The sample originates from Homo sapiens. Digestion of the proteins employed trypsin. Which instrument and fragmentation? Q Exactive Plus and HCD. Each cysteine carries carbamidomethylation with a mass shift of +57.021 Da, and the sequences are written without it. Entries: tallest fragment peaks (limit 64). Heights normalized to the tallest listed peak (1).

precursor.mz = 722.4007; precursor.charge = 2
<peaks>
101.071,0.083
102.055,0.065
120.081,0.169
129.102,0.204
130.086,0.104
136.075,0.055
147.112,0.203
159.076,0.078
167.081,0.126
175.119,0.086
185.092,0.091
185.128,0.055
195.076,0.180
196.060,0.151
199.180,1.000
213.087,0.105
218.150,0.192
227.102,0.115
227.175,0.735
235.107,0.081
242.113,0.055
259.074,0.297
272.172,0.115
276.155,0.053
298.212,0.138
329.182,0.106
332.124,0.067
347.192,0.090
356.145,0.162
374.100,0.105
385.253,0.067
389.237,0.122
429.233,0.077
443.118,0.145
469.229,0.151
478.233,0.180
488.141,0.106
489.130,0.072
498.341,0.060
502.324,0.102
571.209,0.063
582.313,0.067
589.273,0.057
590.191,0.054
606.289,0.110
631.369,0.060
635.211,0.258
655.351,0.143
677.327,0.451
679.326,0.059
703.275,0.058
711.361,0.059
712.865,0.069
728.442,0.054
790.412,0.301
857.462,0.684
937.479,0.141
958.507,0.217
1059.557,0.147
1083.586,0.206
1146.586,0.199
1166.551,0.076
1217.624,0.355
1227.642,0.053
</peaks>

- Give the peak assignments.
  102.055: imm. E | 129.102: y1-H2O | 130.086: y1-NH3 | 147.112: y1 | 159.076: int(AS) | 185.128: int(LA) | 199.180: a2 | 227.102: int(PE) | 227.175: b2 | 276.155: y2 | 298.212: b3 | 356.145: int(PEE) | 389.237: y3 | 429.233: y7(2+) | 469.229: int(PEEI) | 502.324: y4 | 582.313: int(PEEIL) | 631.369: y5 | 857.462: y7 | 958.507: y8 | 1059.557: y9 | 1146.586: y10 | 1217.624: y11

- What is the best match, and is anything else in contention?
  LLASTTPEEILEK
Estimated probability: 0.99
Likely co-fragmented peptide: EM(+15.99)DNFLAQMEAK, charge 2, m/z 721.82; its peaks: 218.150: y2 | 347.192: y3 | 478.233: y4 | 606.289: y5 | 677.327: y6 | 790.412: y7 | 937.479: y8 | 1166.551: y10